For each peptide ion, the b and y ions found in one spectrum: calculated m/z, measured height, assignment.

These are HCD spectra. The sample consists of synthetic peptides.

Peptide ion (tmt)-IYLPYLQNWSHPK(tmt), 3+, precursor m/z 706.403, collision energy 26
[305.70,16] [y3²⁺]
[343.25,9] [b1]
[349.21,9] [y4²⁺]
[376.28,9] [y1]
[442.25,11] [y5²⁺]
[473.33,100] [y2]
[499.27,13] [y6²⁺]
[506.32,3] [b2]
[563.30,6] [y7²⁺]
[610.39,21] [y3]
[619.40,23] [b3]
[619.85,5] [y8²⁺]
[697.42,33] [y4]
[749.90,16] [y10²⁺]
[806.45,3] [y11²⁺]
[822.94,34] [b11²⁺]
[879.52,22] [b5]
[883.50,9] [y5]
[887.98,10] [y12²⁺]
[992.60,16] [b6]
[997.54,9] [y6]
[1120.66,12] [b7]
[1125.60,2] [y7]
[1234.70,14] [b8]
[1420.78,5] [b9]
[1507.81,9] [b10]

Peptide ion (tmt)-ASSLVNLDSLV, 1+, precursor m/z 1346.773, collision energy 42
[388.24,40] [b2]
[475.27,100] [b3]
[588.36,43] [b4]
[687.42,15] [b5]
[801.47,13] [b6]
[914.55,2] [b7]
[1029.58,3] [b8]

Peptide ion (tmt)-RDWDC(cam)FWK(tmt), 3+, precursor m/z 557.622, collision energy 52
[193.64,32] [b1²⁺]
[251.15,100] [b2²⁺]
[344.19,8] [b3²⁺]
[376.28,91] [y1]
[386.27,19] [b1]
[401.71,91] [b4²⁺]
[481.72,5] [b5²⁺]
[501.30,13] [b2]
[562.36,28] [y2]
[648.30,3] [b7²⁺]
[687.38,5] [b3]
[709.42,3] [y3]
[802.40,21] [b4]
[962.44,1] [b5]

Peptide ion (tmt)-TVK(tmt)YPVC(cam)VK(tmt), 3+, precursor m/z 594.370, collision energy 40
[331.22,31] [b1]
[376.28,100] [y1]
[394.28,34] [b3²⁺]
[430.29,15] [b2]
[475.34,20] [y2]
[475.81,45] [b4²⁺]
[524.33,6] [b5²⁺]
[573.87,12] [b6²⁺]
[635.37,46] [y3]
[653.88,21] [b7²⁺]
[676.41,13] [y7²⁺]
[703.42,9] [b8²⁺]
[725.95,9] [y8²⁺]
[734.44,16] [y4]
[787.54,12] [b3]
[831.50,74] [y5]
[950.61,13] [b4]
[994.56,22] [y6]